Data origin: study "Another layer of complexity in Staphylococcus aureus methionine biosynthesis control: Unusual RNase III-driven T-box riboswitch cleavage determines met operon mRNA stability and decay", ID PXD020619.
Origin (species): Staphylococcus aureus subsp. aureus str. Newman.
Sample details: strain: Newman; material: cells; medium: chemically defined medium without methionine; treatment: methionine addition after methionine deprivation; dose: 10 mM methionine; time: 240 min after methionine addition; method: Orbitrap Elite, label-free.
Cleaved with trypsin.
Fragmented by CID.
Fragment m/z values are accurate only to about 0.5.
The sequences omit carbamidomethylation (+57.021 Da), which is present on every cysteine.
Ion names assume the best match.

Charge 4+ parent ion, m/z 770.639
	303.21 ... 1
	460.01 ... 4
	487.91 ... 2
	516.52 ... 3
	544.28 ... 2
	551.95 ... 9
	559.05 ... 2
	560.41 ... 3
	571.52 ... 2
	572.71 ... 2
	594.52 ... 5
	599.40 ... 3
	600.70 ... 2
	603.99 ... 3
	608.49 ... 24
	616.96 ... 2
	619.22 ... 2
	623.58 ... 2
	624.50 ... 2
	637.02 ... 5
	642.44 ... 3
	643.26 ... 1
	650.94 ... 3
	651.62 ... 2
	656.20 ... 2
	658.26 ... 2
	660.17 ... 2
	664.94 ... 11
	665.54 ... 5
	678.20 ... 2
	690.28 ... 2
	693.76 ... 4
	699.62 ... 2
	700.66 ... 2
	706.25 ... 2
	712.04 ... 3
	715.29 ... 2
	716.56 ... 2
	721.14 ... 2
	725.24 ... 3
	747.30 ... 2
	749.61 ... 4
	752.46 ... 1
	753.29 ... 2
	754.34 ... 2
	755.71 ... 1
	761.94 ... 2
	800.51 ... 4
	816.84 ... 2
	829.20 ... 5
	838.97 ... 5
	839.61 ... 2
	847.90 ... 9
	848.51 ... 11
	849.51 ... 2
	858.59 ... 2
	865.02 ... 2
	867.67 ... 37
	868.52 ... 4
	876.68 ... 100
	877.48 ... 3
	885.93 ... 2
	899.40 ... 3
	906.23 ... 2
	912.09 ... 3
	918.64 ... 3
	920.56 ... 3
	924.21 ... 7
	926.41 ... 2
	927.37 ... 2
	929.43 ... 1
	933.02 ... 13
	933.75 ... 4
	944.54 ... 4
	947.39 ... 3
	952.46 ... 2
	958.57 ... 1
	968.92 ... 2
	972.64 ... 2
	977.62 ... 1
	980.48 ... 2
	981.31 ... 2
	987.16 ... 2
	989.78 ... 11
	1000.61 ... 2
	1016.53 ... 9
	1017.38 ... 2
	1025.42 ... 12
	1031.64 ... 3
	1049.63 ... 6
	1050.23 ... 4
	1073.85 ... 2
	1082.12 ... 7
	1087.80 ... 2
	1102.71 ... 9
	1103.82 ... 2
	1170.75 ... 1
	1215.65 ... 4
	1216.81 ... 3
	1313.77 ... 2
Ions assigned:
* 544.28 = b4-H2O
* 551.95 = b9++
* 608.49 = b10++
* 664.94 = b11++
* 847.90 = y14++
* 867.67 = y15-H2O++
* 876.68 = y15++
* 918.64 = b7
* 933.02 = y16++
* 989.78 = y17++
* 1025.42 = y18++
* 1031.64 = b8
* 1102.71 = b9
* 1103.82 = b9 M+1
* 1215.65 = b10
* 1216.81 = b10 M+1
Putative peptide: YRELQDIIAILGMDELSDEDKQTVER
Confidence in the match: 99%
Mods: none; Molecular formula: C131H215N35O48S; Theoretical neutral mass: 3078.5179 Da; Intensity explained: 52%; Bonds covered: 6 of 25; Source protein: ATP synthase subunit beta (atpD, A6QIU7); Residues: 374-399; Taxon: Staphylococcus aureus; Neutral mass: 3078.527 Da; Order taken from the database: Y1-I7, M13-R26